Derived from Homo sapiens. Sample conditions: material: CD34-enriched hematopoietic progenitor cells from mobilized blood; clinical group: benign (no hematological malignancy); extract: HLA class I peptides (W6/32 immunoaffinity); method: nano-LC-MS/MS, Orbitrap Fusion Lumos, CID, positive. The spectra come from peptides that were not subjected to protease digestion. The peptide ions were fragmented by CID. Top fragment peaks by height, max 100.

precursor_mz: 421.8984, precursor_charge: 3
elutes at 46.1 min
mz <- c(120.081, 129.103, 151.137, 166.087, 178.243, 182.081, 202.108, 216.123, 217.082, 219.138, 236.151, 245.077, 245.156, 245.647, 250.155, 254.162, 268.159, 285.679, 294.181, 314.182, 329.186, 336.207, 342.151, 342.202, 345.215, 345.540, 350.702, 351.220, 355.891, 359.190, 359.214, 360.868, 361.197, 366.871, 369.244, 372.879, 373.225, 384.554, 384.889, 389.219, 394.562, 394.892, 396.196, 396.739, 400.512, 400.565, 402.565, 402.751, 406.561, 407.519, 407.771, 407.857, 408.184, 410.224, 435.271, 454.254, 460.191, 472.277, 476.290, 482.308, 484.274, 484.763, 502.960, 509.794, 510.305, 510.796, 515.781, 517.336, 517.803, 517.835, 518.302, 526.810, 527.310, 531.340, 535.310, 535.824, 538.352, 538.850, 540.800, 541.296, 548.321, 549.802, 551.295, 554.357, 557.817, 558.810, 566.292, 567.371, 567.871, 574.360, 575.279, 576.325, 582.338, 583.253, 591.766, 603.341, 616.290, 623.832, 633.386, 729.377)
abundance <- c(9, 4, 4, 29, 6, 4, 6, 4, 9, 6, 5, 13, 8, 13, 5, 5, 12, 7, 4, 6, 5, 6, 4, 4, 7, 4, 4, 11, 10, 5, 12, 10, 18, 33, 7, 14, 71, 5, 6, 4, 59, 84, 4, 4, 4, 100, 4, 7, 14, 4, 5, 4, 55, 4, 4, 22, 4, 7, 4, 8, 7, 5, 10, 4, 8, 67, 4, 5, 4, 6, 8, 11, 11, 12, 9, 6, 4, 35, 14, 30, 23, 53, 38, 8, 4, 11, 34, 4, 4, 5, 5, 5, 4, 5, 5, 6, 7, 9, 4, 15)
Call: QRIHLRFM[+15.9949]F (confidence 90%)
Modified residues: oxidation on M8; Formula: C58H90N18O12S; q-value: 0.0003; Source protein: Dedicator of cytokinesis protein 2 (DOCK2, Q92608); Location: 503-511; Species: Homo sapiens; Observed mass: 1262.673 Da
Annotated peaks: 120.081 Imm-F, 166.087 y1, 268.159 b4++, 400.565 parent-CH4SO+++, 402.751 b6++, 460.191 y3, 476.290 b7++, 535.310 b4, 540.800 b8-H2O++, 549.802 b8++, 616.290 y4, 729.377 y5